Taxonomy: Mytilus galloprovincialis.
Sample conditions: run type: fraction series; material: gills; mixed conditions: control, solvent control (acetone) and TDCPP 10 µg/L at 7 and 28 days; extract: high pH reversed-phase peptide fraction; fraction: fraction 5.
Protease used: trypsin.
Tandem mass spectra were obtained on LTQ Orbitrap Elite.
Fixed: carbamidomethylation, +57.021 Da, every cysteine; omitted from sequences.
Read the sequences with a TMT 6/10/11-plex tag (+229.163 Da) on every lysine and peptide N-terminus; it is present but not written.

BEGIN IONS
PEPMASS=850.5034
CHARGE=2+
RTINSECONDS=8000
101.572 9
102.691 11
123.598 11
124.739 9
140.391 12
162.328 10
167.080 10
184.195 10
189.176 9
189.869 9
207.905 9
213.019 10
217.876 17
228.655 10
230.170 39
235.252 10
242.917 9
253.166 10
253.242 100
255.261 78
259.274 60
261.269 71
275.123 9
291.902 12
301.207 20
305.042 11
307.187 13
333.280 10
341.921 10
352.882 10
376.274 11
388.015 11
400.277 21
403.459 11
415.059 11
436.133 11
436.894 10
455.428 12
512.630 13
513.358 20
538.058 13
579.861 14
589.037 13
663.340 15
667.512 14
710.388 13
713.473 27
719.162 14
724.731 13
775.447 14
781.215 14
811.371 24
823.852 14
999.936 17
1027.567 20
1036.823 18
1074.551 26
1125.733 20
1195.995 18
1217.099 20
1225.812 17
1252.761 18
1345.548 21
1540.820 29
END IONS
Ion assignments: 376.274: y1 | 775.447: y5 | 1074.551: y8 | 301.207: b1 | 400.277: b2 | 513.358: b3 | 713.473: b5 | 230.170: tag ion
Sequence: AVLLSPDDVANK
Estimated probability: 0.90
Mods: only the fixed ones
Elemental formula: C70[13C]8H132N16[15N]2O23
Calculated mass: 1698.9922 Da
Share of listed intensity explained: 15%
Bonds covered: 7 of 11
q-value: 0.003
From protein: Ubiquitin carboxyl-terminal hydrolase 9/24 (MGAL_10B029378, A0A8B6BZS0)
Stretches of unproven order: P6-D7, D8-N11